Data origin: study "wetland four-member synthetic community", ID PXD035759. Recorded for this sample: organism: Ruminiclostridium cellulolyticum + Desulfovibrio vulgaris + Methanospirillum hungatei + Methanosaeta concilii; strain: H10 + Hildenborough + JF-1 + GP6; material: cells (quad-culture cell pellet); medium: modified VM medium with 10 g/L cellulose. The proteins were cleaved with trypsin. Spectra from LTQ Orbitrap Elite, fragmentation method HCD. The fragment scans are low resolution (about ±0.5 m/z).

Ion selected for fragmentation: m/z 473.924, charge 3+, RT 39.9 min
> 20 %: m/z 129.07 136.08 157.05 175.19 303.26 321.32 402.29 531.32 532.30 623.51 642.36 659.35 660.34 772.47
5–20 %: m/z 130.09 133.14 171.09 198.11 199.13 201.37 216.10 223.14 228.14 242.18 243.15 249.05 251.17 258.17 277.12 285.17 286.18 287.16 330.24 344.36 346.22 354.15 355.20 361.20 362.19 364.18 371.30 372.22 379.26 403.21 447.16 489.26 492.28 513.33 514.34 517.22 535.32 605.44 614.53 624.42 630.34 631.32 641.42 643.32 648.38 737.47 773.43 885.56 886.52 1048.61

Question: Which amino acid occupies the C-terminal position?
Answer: That is arginine (R).

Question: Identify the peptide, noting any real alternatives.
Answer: GVQSYLLQEVQR (99%)

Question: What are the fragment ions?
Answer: 129.07 (a2), 136.08 (Y immonium), 157.05 (b2), 175.19 (y1), 285.17 (b3), 286.18 (y2-NH3), 303.26 (y2), 330.24 (y5^2), 354.15 (b4-H2O), 372.22 (b4), 402.29 (y3), 403.21 (y3 iso1), 513.33 (y4-H2O), 517.22 (b5-H2O), 531.32 (y4), 532.30 (y4 iso1), 535.32 (b5), 614.53 (b11-H2O^2), 623.51 (b11^2 or y10-H2O^2), 630.34 (b6-H2O), 641.42 (y5-H2O), 642.36 (y5-NH3), 643.32 (y5-NH3 iso1), 648.38 (b6), 659.35 (y5), 660.34 (y5 iso1), 772.47 (y6), 773.43 (y6 iso1), 885.56 (y7), 886.52 (y7 iso1), 1048.61 (y8)

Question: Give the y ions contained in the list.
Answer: y1, y2, y3, y4, y5, y6, y7 and y8.

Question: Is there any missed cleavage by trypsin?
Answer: No missed cleavages.